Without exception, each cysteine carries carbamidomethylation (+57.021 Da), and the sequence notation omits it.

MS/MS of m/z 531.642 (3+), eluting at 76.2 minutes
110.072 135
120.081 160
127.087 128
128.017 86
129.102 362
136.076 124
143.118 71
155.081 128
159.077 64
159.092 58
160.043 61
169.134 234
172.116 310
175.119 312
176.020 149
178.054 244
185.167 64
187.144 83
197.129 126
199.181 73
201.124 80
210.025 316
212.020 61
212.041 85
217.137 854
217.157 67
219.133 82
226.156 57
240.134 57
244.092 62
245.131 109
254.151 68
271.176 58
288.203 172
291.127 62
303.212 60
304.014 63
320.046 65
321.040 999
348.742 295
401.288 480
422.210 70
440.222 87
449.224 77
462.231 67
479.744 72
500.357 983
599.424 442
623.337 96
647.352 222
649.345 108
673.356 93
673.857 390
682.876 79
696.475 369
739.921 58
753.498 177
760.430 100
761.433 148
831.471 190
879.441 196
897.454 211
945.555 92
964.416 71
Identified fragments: 175.119 y1, 288.203 y2, 401.288 y3, 500.357 y4, 599.424 y5, 696.475 y6, 348.742 y6 2+, 753.498 y7, 449.224 b9 2+, 271.176 y2-NH3, 240.134 b2-H2O, 879.441 b9-H2O, 440.222 b9-H2O 2+, 254.151 internal GPV, 110.072 immonium H
Potential peptides: {"EKLHSGSTGPVVIIR": 0.99}
Modifications: none; Molecular formula: C70H121N21O21; Explained intensity: 34%; Bonds covered: 7 of 14; Measured neutral mass: 1591.904 Da

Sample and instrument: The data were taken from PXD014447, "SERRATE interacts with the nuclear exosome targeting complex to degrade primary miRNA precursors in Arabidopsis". The origin of the sample is Arabidopsis thaliana. Cleaved with trypsin. Source instrument: Q Exactive.